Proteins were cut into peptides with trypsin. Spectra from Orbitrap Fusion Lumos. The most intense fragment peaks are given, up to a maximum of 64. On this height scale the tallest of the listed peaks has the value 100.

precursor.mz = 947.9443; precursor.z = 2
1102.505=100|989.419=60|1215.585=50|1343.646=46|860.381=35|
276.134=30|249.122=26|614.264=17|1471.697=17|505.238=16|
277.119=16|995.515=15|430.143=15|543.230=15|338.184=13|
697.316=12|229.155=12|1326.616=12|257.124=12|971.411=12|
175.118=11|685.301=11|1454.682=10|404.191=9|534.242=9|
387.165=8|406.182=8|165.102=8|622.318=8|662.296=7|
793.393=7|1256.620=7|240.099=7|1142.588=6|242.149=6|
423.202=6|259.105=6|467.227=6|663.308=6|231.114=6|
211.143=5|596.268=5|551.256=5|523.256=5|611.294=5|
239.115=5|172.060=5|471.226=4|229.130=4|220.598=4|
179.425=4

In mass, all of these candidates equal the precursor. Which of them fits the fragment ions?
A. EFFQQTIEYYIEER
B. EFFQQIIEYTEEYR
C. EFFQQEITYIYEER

Option B. Compare the matched b and y ions: 5 for A, 13 for B and 6 for C.

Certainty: firm, 99%
Ions assigned:
  175.118 y1
  229.130 int(QQ-CO)
  242.149 int(QI)
  249.122 a2
  257.124 int(QQ)
  259.105 b2-H2O
  276.134 int(FQ)
  277.119 b2
  338.184 y2
  404.191 int(FQQ)
  406.182 b3-H2O
  423.202 int(FFQ)
  467.227 y3
  534.242 b4-H2O
  596.268 y4
  662.296 b5-H2O
  697.316 y5
  793.393 b6
  860.381 y6
  971.411 y7-H2O
  989.419 y7
  1102.505 y8
  1215.585 y9
  1326.616 y10-NH3
  1343.646 y10
  1454.682 y11-NH3
  1471.697 y11